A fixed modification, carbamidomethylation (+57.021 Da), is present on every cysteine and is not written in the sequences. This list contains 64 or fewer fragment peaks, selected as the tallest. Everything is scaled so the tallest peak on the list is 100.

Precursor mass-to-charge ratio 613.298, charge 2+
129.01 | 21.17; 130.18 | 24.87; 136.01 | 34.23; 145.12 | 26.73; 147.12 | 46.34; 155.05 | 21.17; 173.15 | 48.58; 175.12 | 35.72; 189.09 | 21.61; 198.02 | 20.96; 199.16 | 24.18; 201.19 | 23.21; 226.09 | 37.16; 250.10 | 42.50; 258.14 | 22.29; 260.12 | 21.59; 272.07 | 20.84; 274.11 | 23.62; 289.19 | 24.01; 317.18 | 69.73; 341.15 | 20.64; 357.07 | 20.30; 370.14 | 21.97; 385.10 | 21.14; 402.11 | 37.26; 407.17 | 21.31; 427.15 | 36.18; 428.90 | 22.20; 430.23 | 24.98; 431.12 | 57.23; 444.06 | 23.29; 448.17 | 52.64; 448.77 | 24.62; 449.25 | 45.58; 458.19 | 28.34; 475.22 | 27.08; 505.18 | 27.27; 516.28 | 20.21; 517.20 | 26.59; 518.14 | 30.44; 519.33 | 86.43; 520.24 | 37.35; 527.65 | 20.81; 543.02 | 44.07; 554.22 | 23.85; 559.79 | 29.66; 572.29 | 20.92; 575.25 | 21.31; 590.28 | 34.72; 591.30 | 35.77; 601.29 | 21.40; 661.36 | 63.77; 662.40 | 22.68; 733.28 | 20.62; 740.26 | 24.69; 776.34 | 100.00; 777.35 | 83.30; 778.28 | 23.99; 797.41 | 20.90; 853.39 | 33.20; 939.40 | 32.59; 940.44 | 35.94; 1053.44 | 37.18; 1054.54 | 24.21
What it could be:
1) ATNYDAAAMGLK	99%
Modifications: none
Formula: C52H84N14O18S
Intensity explained: 39%
Backbone bonds with an ion: 10 of 11
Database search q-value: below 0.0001
Source protein: UDP-N-acetylmuramoylalanine--D-glutamate ligase (murD, Q10WA5)
Residues: 327-338
Neutral mass: 1224.581 Da
Order not shown by the fragments: A1-T2
Assignments:
147.12	y1
260.12	y2
317.18	y3
448.17	y4
519.33	y5
590.28	y6
661.36	y7
776.34	y8
939.40	y9
1053.44	y10
173.15	b2
129.01	y1-H2O
430.23	y4-H2O
572.29	y6-H2O
155.05	b2-H2O
145.12	a2
136.01	immonium Y
520.24	y5 isotope
662.40	y7 isotope
1054.54	y10 isotope

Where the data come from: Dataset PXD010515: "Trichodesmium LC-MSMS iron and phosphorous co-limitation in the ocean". Material from Trichodesmium erythraeum IMS101 was analysed. Conditions of this sample: strain: IMS101. The proteins underwent trypsin digestion. MS/MS acquired on Orbitrap Fusion. The fragment scans are low resolution (about ±0.5 m/z).